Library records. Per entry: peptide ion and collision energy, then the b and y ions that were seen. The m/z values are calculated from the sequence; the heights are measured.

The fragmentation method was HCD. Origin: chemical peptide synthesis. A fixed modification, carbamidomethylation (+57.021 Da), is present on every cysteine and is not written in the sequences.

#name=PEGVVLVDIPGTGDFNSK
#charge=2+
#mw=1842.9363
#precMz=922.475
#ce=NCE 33
147.113(46%) <y1>
227.103(48%) <b2>
284.124(65%) <b3>
383.193(100%) <b4>
482.261(49%) <b5>
495.256(41%) <y4>
595.345(35%) <b6>
694.413(17%) <b7>
809.428(33%) <y16++>
809.440(33%) <b8>
1035.510(28%) <y10>
1150.537(46%) <y11>
1249.606(40%) <y12>
1362.690(33%) <y13>
1461.758(33%) <y14>

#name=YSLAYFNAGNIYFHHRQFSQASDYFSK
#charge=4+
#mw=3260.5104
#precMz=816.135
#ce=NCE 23
147.113(5%) <y1>
234.145(9%) <y2>
251.103(32%) <b2>
364.187(18%) <b3>
381.213(2%) <y3>
435.224(23%) <b4>
544.277(12%) <y4>
598.287(4%) <b5>
683.318(3%) <y16+++>
732.349(3%) <y12++>
745.356(4%) <b6>
759.027(2%) <y18+++>
778.035(14%) <y19+++>
800.879(8%) <y13++>
801.714(12%) <y20+++>
817.373(2%) <y7>
839.728(40%) <y21+++>
869.408(5%) <y14++>
888.751(86%) <y22+++>
930.436(1%) <b8>
942.942(6%) <y15++>
943.105(100%) <y23+++>
945.431(1%) <y8>
961.109(7%) <b24+++>
966.784(74%) <y24+++>
1004.479(32%) <y25+++>
1024.474(9%) <y16++>
1032.463(2%) <y9>
1033.490(21%) <y26+++>
1081.016(5%) <y17++>
1138.038(3%) <y18++>
1166.548(10%) <y19++>
1202.067(6%) <y20++>
1259.088(8%) <y21++>
1332.623(3%) <y22++>

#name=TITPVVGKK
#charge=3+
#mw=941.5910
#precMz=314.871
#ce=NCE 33
147.113(39%) <y1>
166.618(1%) <y3++>
215.139(38%) <b2>
275.208(22%) <y2>
314.213(46%) <y6++>
316.187(21%) <b3>
332.229(73%) <y3>
364.737(3%) <y7++>
413.239(3%) <b4>
431.298(100%) <y4>
530.366(48%) <y5>
627.419(26%) <y6>
728.466(1%) <y7>

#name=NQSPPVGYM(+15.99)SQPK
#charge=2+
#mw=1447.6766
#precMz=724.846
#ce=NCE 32
147.113(1%) <y1>
243.109(76%) <b2>
244.166(18%) <y2>
330.141(27%) <b3>
372.224(1%) <y3>
427.194(1%) <b4>
459.256(4%) <y4>
463.226(1%) <y8++>
511.752(15%) <y9++>
524.246(1%) <b5>
560.279(100%) <y10++>
603.795(2%) <y11++>
606.292(5%) <y5>
623.315(1%) <b6>
680.336(1%) <b7>
769.355(3%) <y6>
826.376(20%) <y7>
843.400(1%) <b8>
925.445(6%) <y8>
1022.498(29%) <y9>
1119.550(56%) <y10>
1205.526(1%) <b11>
1206.582(20%) <y11>

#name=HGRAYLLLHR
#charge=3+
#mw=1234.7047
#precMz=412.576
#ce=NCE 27
156.593(3%) <y2++>
175.119(47%) <y1>
176.098(4%) <b3++>
195.088(1%) <b2>
211.617(3%) <b4++>
213.135(7%) <y3++>
269.677(7%) <y4++>
293.148(17%) <b5++>
312.178(30%) <y2>
326.219(2%) <y5++>
349.690(41%) <b6++>
351.189(1%) <b3>
406.232(36%) <b7++>
422.226(1%) <b4>
425.262(64%) <y3>
443.269(1%) <y7++>
462.774(10%) <b8++>
521.319(5%) <y8++>
531.304(7%) <b9++>
538.346(45%) <y4>
549.830(100%) <y9++>
585.289(13%) <b5>
651.430(9%) <y5>
698.373(21%) <b6>
811.457(14%) <b7>
885.531(2%) <y7>
924.541(18%) <b8>

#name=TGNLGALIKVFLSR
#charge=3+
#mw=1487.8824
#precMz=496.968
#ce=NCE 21
159.076(28%) <b2>
273.119(18%) <b3>
375.235(12%) <y3>
375.237(12%) <y6++>
386.203(11%) <b4>
522.303(8%) <y4>
523.840(3%) <y9++>
552.350(100%) <y10++>
608.892(52%) <y11++>
621.372(8%) <y5>
665.914(87%) <y12++>
694.425(49%) <y13++>
749.467(3%) <y6>

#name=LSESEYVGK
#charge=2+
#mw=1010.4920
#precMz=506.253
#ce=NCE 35
147.113(15%) <y1>
201.123(51%) <b2>
204.134(64%) <y2>
303.203(55%) <y3>
330.166(2%) <b3>
341.674(1%) <y6++>
449.711(2%) <y8++>
466.266(37%) <y4>
595.309(15%) <y5>
682.341(54%) <y6>
811.383(54%) <y7>
898.415(100%) <y8>

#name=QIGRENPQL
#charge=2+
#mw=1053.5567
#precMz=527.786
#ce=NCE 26
132.102(16%) <y1>
242.150(26%) <b2>
260.160(6%) <y2>
299.171(1%) <b3>
349.683(8%) <b6++>
357.213(83%) <y3>
398.209(77%) <b7++>
455.272(4%) <b4>
462.238(65%) <b8++>
463.756(2%) <y8++>
471.256(7%) <y4>
584.315(8%) <b5>
698.358(91%) <b6>
756.400(2%) <y6>
795.411(10%) <b7>
813.421(100%) <y7>
923.469(9%) <b8>
926.505(8%) <y8>

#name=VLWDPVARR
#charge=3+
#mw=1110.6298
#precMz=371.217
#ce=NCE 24
175.119(3%) <y1>
213.160(7%) <b2>
251.166(1%) <y4++>
299.693(93%) <y5++>
331.220(1%) <y2>
357.206(8%) <y6++>
402.257(2%) <y3>
450.246(100%) <y7++>
501.326(1%) <y4>
506.788(41%) <y8++>
514.266(1%) <b4>
598.378(5%) <y5>
713.405(1%) <y6>

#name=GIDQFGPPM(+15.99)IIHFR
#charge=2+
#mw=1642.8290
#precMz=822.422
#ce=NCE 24
175.119(33%) <y1>
286.140(9%) <b3>
322.187(14%) <y2>
414.198(8%) <b4>
459.246(40%) <y3>
513.781(47%) <y8++>
561.267(13%) <b5>
572.330(17%) <y4>
618.288(31%) <b6>
679.856(12%) <y11++>
737.369(50%) <y12++>
793.911(13%) <y13++>
1026.555(72%) <y8>
1083.577(100%) <y9>
1230.645(30%) <y10>
1322.656(11%) <b12>

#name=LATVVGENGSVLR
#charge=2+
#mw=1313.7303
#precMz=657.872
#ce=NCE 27
175.119(4%) <y1>
185.128(16%) <b2>
286.176(25%) <b3>
288.203(4%) <y2>
385.245(20%) <b4>
387.271(2%) <y3>
387.709(1%) <y7++>
416.220(1%) <y8++>
465.754(14%) <y9++>
474.303(2%) <y4>
484.313(8%) <b5>
515.288(4%) <y10++>
531.325(8%) <y5>
541.334(1%) <b6>
565.812(8%) <y11++>
601.330(1%) <y12++>
645.368(13%) <y6>
670.377(1%) <b7>
774.410(12%) <y7>
784.420(1%) <b8>
831.432(100%) <y8>
841.441(1%) <b9>
928.473(1%) <b10>
930.500(69%) <y9>
1027.542(1%) <b11>
1029.569(11%) <y10>
1130.616(9%) <y11>
1140.626(1%) <b12>
1201.654(2%) <y12>